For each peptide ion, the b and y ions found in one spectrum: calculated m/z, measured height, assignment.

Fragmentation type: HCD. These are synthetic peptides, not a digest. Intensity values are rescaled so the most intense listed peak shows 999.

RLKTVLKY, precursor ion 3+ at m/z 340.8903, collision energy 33
182.081  579 y1
250.171  190 b4++
261.668  30 y4++
270.192  559 b2
310.176  979 y2
398.287  999 b3
420.295  40 b7++
423.260  380 y3
499.335  210 b4
522.329  100 y4
598.404  210 b5
711.488  140 b6

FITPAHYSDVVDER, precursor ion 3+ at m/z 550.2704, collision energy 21
261.160  170 b2
304.162  50 y2
362.207  40 b3
419.188  10 y3
518.257  20 y4
560.257  20 y9++
595.775  10 y10++
617.325  10 y5
644.302  220 y11++
673.325  10 b12++
694.826  999 y12++
751.368  50 y13++
819.384  10 y7

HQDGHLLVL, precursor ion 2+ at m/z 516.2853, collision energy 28
132.102  140 y1
231.170  230 y2
266.125  30 b2
288.120  170 b5++
344.254  10 y3
344.662  929 b6++
381.152  10 b3
401.204  999 b7++
438.173  10 b4
450.738  370 b8++
575.232  210 b5
688.316  170 b6
801.400  140 b7
894.504  10 y8
900.469  20 b8

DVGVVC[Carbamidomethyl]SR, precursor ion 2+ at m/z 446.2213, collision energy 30
175.119  20 y1
215.103  200 b2
261.129  30 y4++
262.151  20 y2
272.124  190 b3
371.193  40 b4
422.182  110 y3
521.250  450 y4
620.318  80 y5
677.340  999 y6

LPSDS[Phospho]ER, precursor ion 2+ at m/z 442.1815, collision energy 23
175.119  20 y1
211.144  70 b2
304.162  50 y2
337.113  10 y5++
385.639  999 y6++
471.160  10 y3
586.187  10 y4
673.219  200 y5
770.272  200 y6

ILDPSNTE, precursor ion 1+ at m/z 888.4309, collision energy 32
227.175  60 b2
249.108  70 y2
342.202  150 b3
363.151  90 y3
439.255  20 b4
450.183  50 y4
526.287  50 b5
547.236  999 y5
640.330  50 b6
662.263  150 y6
741.378  80 b7

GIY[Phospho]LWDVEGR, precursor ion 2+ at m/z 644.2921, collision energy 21
171.113  270 b2
175.119  140 y1
232.140  310 y2
361.183  390 y3
414.142  999 b3
460.251  160 y4
527.227  829 b4
559.239  80 y8++
575.278  909 y5
615.781  90 y9++
713.306  380 b5
761.358  969 y6
874.442  539 y7
927.401  260 b7
1056.444  140 b8
1117.471  869 y8